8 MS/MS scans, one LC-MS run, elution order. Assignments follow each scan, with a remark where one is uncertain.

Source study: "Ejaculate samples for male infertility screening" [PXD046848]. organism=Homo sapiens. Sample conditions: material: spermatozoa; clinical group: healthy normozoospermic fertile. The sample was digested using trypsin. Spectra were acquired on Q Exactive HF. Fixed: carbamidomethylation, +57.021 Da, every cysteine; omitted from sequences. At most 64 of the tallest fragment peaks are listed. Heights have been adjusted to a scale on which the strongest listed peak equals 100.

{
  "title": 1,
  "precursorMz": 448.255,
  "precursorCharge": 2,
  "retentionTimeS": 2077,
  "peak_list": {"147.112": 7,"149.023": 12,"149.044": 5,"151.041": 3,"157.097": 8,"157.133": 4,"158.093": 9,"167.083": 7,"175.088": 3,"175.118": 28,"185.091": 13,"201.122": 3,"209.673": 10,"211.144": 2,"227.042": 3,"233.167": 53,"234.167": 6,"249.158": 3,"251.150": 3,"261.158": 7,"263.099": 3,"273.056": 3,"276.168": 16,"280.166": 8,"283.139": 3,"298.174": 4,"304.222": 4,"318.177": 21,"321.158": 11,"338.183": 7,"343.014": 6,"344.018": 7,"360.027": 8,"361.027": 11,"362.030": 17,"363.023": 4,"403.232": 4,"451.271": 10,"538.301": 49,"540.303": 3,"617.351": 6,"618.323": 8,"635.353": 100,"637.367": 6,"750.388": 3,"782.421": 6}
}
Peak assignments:
  175.118 y1
  338.183 y2
  451.271 y3
  538.301 y4
  635.353 y5
  318.177 y5 2+
  782.421 y6
  261.158 b2
  158.093 y1-NH3
  321.158 y2-NH3
  617.351 y5-H2O
  618.323 y5-NH3
  233.167 a2
  157.097 internal PS-CO
  167.083 internal PS-H2O
  185.091 internal PS
  201.122 internal SI
  234.167 a2 isotope
Interpretation: IFPSIYR
Confidence in the match: almost certain, 99%
Competing matches: nothing close
Mods: none
Bonds covered: 6 of 6
Specificity: one end was not made by the enzyme

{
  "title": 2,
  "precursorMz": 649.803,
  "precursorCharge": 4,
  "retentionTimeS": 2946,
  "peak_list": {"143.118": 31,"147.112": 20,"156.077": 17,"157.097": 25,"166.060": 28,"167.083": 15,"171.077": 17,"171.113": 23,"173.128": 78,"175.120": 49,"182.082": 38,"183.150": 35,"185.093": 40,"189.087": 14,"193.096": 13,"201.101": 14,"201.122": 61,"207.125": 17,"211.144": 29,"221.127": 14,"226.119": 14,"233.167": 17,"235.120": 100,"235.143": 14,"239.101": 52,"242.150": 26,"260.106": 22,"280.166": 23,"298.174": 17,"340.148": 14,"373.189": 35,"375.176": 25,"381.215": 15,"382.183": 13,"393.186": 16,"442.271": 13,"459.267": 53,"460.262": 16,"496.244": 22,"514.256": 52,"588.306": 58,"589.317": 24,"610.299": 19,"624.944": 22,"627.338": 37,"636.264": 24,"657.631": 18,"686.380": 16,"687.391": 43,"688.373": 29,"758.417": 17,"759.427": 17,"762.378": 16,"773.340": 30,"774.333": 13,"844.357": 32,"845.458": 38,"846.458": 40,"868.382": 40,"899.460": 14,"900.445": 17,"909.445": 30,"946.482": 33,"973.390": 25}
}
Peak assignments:
  175.120 y1
  393.186 y2
  636.264 y4
  773.340 y5
  844.357 y6
  868.382 y13 2+
  624.944 y14 3+
  211.144 b2
  298.174 b3
  627.338 b6
  375.176 y2-H2O
  280.166 b3-H2O
  183.150 a2
Interpretation: IPSITDPHFIDNCIEAHNEW(+31.99)R
Confidence in the match: highly likely, 90%
Competing matches: nothing close
Mods: dioxidation on W20
Bonds covered: 10 of 20

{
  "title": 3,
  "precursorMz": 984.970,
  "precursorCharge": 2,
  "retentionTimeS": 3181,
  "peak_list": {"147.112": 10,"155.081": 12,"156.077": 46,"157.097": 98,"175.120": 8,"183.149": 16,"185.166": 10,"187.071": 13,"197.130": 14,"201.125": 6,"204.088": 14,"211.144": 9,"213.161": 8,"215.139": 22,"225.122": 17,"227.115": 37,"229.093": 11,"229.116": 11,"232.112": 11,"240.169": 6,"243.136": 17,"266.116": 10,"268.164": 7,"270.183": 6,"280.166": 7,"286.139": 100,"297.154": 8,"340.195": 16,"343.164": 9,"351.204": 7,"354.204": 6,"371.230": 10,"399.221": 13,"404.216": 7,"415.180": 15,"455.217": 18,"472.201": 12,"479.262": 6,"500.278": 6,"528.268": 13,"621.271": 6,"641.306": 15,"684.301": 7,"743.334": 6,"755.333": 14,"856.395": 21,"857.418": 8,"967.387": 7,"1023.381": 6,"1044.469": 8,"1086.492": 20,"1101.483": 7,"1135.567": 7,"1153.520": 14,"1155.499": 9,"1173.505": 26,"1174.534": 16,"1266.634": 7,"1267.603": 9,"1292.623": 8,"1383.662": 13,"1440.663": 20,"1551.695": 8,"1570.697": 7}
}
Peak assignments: none made
Interpretation: unknown

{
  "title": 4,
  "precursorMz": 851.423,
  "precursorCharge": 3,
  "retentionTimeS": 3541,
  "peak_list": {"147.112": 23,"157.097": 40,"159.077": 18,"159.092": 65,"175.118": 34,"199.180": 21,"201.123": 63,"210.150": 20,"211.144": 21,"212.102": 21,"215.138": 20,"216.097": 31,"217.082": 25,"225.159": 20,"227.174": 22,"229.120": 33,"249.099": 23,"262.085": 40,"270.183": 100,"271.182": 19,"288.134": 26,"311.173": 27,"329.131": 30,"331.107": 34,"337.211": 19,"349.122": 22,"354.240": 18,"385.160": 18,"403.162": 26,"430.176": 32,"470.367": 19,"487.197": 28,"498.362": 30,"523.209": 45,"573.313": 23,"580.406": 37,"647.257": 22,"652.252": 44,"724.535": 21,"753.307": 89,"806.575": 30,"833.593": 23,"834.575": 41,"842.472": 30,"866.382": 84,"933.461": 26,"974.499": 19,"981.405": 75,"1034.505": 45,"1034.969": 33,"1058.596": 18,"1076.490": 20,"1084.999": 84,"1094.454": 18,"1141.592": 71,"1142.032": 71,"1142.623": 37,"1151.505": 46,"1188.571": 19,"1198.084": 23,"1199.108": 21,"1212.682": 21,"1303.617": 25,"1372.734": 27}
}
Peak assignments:
  175.118 y1
  523.209 y4
  652.252 y5
  753.307 y6
  866.382 y7
  981.405 y8
  1151.505 y10
  933.461 y17 2+
  1084.999 y20 2+
  1198.084 y22 2+
  157.097 b2
  270.183 b3
  842.472 b8
  1076.490 y9-H2O
  216.097 internal SAG
Interpretation: GVILTSDRPGVFSAGLDLTEMCGR at M+1
Confidence in the match: about even, 40%
Competing matches: another sequence or form, about even, 60%

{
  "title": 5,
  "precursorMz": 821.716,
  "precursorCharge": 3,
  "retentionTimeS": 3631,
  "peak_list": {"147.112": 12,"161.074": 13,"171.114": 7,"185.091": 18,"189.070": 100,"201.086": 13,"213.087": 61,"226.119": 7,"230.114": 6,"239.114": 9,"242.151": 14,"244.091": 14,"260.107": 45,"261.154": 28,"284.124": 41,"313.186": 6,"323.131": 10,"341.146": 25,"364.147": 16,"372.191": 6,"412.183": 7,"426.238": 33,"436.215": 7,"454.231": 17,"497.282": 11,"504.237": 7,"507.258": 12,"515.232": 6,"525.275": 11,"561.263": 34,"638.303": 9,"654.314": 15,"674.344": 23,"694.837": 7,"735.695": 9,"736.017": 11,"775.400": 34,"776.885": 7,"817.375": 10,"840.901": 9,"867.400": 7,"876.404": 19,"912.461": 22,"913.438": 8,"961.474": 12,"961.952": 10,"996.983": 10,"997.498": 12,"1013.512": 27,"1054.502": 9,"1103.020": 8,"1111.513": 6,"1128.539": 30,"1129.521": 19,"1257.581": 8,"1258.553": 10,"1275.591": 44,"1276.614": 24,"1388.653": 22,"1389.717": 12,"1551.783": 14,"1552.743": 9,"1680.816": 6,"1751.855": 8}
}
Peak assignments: none made
Interpretation: no peptide assigned

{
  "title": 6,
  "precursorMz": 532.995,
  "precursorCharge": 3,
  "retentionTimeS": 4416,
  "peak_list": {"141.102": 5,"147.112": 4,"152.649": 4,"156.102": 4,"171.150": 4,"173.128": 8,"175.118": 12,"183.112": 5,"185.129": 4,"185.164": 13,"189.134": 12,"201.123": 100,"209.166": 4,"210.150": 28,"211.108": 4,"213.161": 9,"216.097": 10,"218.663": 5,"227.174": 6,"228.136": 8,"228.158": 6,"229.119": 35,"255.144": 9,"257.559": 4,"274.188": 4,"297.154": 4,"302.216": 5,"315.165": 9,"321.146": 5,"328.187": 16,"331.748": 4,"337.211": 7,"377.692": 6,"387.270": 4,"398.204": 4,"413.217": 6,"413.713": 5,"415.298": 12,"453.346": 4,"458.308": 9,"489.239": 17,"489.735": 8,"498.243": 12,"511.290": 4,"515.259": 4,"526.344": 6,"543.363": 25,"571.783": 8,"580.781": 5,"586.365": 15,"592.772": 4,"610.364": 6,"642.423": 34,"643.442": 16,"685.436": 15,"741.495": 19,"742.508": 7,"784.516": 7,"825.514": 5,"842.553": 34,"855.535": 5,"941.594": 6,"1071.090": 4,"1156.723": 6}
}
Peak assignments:
  189.134 y1
  302.216 y2
  415.298 y3
  543.363 y4
  642.423 y5
  741.495 y6
  842.553 y7
  1156.723 y10
  229.119 b2
  328.187 b3
  526.344 y4-NH3
  825.514 y7-NH3
  211.108 b2-H2O
  201.123 a2
  185.164 internal IV-CO
  213.161 internal IV
  216.097 internal TN
  227.174 internal LL
  228.136 internal VQ
  297.154 internal TNV-H2O
  315.165 internal TNV
Interpretation: DIVLTNVTVVQLLR(+14.02)
Confidence in the match: highly likely, 90%
Competing matches: nothing close
Mods: methylation on R14
Bonds covered: 10 of 13

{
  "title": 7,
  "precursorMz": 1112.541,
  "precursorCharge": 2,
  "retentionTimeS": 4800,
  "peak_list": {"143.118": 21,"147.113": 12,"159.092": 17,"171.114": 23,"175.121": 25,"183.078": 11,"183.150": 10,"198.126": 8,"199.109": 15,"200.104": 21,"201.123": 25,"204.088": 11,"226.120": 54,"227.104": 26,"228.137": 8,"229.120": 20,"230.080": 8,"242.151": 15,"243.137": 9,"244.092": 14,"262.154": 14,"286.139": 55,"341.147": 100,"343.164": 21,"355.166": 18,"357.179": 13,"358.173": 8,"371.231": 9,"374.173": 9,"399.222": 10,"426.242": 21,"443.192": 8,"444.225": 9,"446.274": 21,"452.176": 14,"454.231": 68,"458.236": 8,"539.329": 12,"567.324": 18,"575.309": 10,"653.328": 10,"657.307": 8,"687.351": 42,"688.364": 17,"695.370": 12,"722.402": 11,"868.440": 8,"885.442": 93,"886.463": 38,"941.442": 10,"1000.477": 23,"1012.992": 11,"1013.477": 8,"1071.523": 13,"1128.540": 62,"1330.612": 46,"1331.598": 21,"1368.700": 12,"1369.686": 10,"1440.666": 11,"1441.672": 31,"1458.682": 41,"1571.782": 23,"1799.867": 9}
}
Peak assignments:
  175.121 y1
  262.154 y2
  446.274 y4
  575.309 y5
  885.442 y7
  1000.477 y8
  1071.523 y9
  1128.540 y10
  1330.612 y11
  1458.682 y12
  1799.867 y15
  1012.992 y17 2+
  200.104 b2
  653.328 b6
  1440.666 y12-H2O
  183.078 b2-NH3
  244.092 internal GAD
  341.147 internal PQD
  357.179 internal QDL
  444.225 internal IQW(+15.99)
  454.231 internal PQDL
  695.370 internal PQDLIQ
  159.092 immonium W
Interpretation: AQPQDLIQW(+15.99)GADYFEALSR
Confidence in the match: highly likely, 90%
Competing matches: nothing close
Mods: oxidation on W9
Bonds covered: 13 of 18

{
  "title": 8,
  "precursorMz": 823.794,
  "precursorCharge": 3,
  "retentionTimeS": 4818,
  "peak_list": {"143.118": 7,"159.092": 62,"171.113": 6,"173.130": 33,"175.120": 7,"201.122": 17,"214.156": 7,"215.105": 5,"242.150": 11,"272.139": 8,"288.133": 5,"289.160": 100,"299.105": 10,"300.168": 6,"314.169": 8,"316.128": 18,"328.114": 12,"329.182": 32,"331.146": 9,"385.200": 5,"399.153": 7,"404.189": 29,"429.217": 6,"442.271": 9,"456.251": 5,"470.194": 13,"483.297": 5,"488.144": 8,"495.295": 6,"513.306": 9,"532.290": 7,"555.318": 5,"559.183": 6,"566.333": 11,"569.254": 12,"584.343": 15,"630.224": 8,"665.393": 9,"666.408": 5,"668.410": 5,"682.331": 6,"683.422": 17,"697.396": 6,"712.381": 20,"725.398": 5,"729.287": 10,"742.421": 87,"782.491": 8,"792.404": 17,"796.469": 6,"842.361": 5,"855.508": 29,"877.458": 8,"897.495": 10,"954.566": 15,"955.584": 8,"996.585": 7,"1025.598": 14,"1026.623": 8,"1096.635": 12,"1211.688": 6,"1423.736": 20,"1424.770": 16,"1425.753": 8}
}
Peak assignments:
  175.120 y1
  289.160 y3
  897.495 b8
  1025.598 b9
  513.306 b9 2+
  272.139 y3-NH3
  1425.753 y13-NH3
Interpretation: QVRPGPVYKPAPARN(+0.98)HRPRGGR at M+2
Confidence in the match: about even, 45%
Competing matches: QVRPGPVYKPAPARNHRPRGGR at M+3, less likely, 10%; another sequence or form, about even, 45%
Deamidation and a 13C precursor both add about 1 Da.